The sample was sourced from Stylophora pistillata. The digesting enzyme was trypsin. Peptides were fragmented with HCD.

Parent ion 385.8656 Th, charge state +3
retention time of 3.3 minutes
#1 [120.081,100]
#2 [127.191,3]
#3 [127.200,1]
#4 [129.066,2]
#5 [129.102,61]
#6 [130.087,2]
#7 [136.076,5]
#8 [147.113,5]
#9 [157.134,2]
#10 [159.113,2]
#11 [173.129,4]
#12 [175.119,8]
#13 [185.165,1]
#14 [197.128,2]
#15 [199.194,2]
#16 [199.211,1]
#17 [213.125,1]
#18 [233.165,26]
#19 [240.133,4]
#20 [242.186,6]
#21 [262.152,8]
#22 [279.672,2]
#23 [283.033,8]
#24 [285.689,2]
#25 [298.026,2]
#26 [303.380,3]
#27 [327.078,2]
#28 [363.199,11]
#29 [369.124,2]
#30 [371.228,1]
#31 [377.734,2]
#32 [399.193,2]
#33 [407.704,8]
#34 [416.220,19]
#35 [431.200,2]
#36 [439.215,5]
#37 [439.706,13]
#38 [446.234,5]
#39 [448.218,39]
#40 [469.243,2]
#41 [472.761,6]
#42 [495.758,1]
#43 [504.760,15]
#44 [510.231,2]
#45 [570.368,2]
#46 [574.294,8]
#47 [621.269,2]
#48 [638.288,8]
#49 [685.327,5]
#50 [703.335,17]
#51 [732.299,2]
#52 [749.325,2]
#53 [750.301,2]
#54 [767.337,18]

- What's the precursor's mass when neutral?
  Neutral mass: 1154.575 Da; formula: (m/z − 1.00728) × 3.

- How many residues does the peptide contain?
  9 amino acid residues.

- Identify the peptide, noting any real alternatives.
  FIKEQM[Oxidation]TSR (0.99)

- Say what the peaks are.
  175.12 y1+
262.15 y2+
363.20 y3+
510.23 y4+
638.29 y5+
767.34 y6+
448.22 y7++
504.76 y8++
446.23 y4-CH4SO+
574.29 y5-CH4SO+
621.27 y5-NH3+
703.34 y6-CH4SO+
749.33 y6-H2O+
750.30 y6-NH3+
416.22 y7-CH4SO++
439.71 y7-NH3++
472.76 y8-CH4SO++
495.76 y8-H2O++
439.22 b7-NH3++
233.17 a2+
242.19 internal-IK
371.23 internal-IKE
120.08 F immonium

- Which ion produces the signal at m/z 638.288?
  m/z 638.288 is due to y5+, that is, the last 5 residues (QMTSR), charge 1+.

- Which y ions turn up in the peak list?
  y1, y2, y3, y4, y5, y6, y7 and y8.

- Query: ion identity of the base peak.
  The ion observed at m/z 120.081 is F immonium. It represents the immonium ion of phenylalanine.